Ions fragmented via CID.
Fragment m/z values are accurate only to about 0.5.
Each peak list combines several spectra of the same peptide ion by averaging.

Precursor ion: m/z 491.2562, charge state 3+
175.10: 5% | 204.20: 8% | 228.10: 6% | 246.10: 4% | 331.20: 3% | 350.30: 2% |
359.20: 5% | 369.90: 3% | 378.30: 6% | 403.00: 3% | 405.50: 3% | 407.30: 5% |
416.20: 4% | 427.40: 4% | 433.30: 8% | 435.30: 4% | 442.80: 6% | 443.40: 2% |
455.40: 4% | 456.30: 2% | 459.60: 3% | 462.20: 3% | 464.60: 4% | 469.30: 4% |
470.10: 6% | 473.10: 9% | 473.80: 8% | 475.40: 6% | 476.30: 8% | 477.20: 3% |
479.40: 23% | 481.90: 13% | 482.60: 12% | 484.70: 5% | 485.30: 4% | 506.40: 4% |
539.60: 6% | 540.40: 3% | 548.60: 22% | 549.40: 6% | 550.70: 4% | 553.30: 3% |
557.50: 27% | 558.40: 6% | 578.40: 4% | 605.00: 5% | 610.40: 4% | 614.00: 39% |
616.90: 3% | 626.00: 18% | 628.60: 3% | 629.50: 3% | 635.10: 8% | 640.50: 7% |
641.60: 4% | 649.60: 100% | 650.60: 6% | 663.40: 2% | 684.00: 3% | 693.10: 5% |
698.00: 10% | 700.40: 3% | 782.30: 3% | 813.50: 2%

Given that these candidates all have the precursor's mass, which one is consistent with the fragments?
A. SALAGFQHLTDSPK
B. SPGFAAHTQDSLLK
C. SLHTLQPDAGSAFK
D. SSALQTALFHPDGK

Final answer: D, SSALQTALFHPDGK. The matched b and y ions number 3 for A, 5 for B, 3 for C and 17 for D.

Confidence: very high, 99%
Peak annotations: 204.20 (y2), 416.20 (y4), 553.30 (y5), 700.40 (y6), 813.50 (y7), 557.50 (y10(2+)), 614.00 (y11(2+)), 649.60 (y12(2+)), 175.10 (b2), 246.10 (b3), 359.20 (b4), 635.10 (b12(2+)), 626.00 (b12-H2O(2+)), 548.60 (y10-H2O(2+) or y10-NH3(2+))